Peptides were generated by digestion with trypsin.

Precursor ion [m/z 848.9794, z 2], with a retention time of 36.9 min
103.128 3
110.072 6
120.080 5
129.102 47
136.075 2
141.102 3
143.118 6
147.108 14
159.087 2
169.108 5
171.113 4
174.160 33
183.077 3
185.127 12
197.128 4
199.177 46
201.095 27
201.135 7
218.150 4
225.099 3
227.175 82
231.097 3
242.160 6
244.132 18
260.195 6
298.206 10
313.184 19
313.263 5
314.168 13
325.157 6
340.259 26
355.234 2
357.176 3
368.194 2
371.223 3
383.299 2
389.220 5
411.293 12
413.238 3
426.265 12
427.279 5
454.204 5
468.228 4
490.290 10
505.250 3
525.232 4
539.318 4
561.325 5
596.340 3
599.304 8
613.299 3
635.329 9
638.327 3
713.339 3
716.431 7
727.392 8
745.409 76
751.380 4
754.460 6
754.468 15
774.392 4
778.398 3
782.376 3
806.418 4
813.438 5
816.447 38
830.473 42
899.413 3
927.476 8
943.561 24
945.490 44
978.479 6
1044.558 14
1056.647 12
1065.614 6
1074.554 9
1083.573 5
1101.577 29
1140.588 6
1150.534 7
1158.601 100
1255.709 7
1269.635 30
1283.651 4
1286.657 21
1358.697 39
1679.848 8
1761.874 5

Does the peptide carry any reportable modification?
No, none.

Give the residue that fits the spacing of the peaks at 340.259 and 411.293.
The gap equals 71.034 and corresponds to alanine (A), which has a residue mass of 71.037.

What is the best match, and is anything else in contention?
- LLIAQGGVEAPSATEIK 0.99

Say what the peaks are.
y(1)-H2O = 129.102, int. IA = 185.127, b(2) = 227.175, int. TE = 231.097, y(2) = 260.195, int. IAQ = 313.184, b(3) = 340.259, int. GVEA = 357.176, a(4) = 383.299, b(4) = 411.293, y(4) = 490.290, y(5) = 561.325, int. PSATEI = 599.304, y(7)-H2O = 727.392, y(7) = 745.409, y(8) = 816.447, y(9)-H2O = 927.476, y(9) = 945.490, y(10) = 1044.558, y(11)-H2O = 1083.573, y(11) = 1101.577, y(12)-H2O = 1140.588, y(12) = 1158.601, y(13)-NH3 = 1269.635, y(13) = 1286.657

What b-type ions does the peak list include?
b2, b3 and b4.

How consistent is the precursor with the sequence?
The theoretical value, m/z 848.9776, yields a relative error of +2.1 ppm.

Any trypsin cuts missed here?
There are none.